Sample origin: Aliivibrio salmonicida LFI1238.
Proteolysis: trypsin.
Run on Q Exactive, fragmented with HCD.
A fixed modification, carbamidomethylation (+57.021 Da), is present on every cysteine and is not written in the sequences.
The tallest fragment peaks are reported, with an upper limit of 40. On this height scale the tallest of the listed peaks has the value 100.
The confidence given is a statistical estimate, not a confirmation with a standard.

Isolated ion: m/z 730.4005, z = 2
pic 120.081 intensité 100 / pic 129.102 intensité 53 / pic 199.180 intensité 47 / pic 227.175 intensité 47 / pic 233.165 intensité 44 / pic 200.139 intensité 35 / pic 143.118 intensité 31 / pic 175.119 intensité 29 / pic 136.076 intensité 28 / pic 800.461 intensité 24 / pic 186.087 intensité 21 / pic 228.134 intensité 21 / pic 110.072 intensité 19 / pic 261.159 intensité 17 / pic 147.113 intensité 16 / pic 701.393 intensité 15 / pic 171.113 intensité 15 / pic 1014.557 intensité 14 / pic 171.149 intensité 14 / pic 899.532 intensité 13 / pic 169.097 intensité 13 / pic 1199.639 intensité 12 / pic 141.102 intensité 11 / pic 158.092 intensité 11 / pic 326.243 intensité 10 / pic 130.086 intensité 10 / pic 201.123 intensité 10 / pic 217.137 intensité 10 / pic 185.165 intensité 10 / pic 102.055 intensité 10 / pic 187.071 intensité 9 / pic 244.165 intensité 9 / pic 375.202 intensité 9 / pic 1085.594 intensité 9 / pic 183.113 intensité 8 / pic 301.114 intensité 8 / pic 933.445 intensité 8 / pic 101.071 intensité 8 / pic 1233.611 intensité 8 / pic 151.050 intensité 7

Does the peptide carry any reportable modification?
No, none to report.

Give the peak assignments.
mz,ion
175.12,y1
701.39,y6
800.46,y7
899.53,y8
1014.56,y9
1085.59,y10
1199.64,y11
261.16,b2
375.20,b3
158.09,y1-NH3
233.17,a2
301.11,int(NAD)
102.06,imm. E
120.08,imm. F

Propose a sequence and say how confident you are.
FLNADVVNGILER (99%)

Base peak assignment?
m/z: 120.081 | Ion: imm. F | Description: the immonium ion of phenylalanine

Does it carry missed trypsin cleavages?
No missed sites.

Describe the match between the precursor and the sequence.
Taking 730.3988 as the calculated m/z, the error equals +2.3 ppm.